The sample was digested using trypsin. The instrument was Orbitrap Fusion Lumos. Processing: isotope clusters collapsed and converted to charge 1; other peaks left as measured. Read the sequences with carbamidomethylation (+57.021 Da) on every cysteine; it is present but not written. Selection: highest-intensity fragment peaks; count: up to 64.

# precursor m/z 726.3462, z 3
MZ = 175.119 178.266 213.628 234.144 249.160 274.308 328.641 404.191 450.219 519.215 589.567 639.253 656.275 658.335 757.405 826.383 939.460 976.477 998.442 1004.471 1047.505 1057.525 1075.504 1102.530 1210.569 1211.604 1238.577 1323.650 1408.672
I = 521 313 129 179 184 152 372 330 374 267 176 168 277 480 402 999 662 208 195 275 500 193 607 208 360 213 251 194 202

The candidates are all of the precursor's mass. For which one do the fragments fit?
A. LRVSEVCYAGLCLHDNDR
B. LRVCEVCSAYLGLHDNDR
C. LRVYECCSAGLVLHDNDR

B. Tally of matched b and y ions: 6 for A, 14 for B and 6 for C.

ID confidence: almost certain, 99%
Fragment ions: 175.119 = y1; 328.641 = y5^2; 404.191 = y3; 450.219 = b7-H2O^2; 519.215 = y4; 639.253 = y5-NH3; 656.275 = y5; 658.335 = b5; 757.405 = b6; 826.383 = y7; 939.460 = y8; 976.477 = a8; 1004.471 = b8; 1047.505 = a9; 1075.504 = b9; 1102.530 = y9; 1210.569 = a10; 1238.577 = b10; 1408.672 = b12